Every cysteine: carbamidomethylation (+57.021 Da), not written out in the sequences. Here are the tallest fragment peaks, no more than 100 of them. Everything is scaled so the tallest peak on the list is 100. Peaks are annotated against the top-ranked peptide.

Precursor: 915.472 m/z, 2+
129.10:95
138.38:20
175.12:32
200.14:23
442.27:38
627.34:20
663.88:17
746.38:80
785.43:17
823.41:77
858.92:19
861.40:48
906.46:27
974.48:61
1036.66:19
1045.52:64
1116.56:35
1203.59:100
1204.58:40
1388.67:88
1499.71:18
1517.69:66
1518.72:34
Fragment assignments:
- 175.12: y1
- 746.38: y7
- 861.40: y8
- 974.48: y9
- 1045.52: y10
- 1116.56: y11
- 1203.59: y12
- 1388.67: y14
- 1517.69: y15
- 823.41: y16 2+
- 858.92: y17 2+
- 442.27: b4
- 627.34: b6
- 785.43: b8
- 1499.71: y15-H2O
- 906.46: precursor-H2O 2+
- 200.14: internal AK
Proposed sequence: LAKEGQSAAIDATAAQER, confident
Formula: C75H128N24O29
Theoretical neutral mass: 1828.9279 Da
Intensity explained: 78%
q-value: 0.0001
From protein: Nephrocystin 3-like N-terminal domain-containing protein (ASPBRDRAFT_162737, A0A1L9U5M6)
Residues: 1913-1930
Measured neutral mass: 1828.929 Da
Order not fixed by the main ion series: G5-Q6, A12-E17

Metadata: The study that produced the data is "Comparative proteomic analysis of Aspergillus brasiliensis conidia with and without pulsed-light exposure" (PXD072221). The material is from Aspergillus brasiliensis CBS 101740. Sample conditions: strain: CBS 101740; material: conidia; treatment: untreated control; dose: 0 J/cm2. Proteolytic enzyme: trypsin. Instrument | Q Exactive HF.